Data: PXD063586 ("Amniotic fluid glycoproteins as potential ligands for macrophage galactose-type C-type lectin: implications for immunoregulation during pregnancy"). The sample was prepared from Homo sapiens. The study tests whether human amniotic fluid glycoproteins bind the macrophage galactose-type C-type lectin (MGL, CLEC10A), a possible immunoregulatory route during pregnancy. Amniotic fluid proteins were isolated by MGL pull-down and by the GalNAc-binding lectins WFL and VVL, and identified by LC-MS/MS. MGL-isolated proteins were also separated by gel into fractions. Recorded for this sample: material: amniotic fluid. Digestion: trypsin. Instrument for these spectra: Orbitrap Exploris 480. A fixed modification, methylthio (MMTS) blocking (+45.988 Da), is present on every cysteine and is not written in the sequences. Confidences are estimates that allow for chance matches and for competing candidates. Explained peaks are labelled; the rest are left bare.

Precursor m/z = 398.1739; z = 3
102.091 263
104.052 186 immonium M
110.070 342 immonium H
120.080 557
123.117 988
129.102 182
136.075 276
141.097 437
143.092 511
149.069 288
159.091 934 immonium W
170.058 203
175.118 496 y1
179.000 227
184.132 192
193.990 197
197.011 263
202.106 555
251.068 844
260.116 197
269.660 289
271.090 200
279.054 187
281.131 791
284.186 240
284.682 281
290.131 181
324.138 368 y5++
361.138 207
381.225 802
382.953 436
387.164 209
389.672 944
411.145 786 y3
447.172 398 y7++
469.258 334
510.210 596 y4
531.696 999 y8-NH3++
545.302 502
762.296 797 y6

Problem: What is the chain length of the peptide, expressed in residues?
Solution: It has 9 residues.

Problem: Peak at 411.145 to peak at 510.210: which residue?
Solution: gap=99.065; residue=valine (V); residue mass=99.068

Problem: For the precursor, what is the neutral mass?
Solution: Subtract 1.00728 from the m/z and multiply the result by 3: 1191.500 Da.

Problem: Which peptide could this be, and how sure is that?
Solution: IWMDHVSCR
Certainty: confident

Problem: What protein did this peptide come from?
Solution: Scavenger receptor cysteine-rich type 1 protein M130 (CD163, Q86VB7), residues 113 to 121.

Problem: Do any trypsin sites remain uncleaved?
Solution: Zero missed sites.

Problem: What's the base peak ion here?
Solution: m/z 531.696 = y8-NH3++; the last 8 residues (WMDHVSCR), charge 2+ after loss of ammonia.

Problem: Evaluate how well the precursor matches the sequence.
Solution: Expected m/z 398.1735; deviation +0.9 ppm.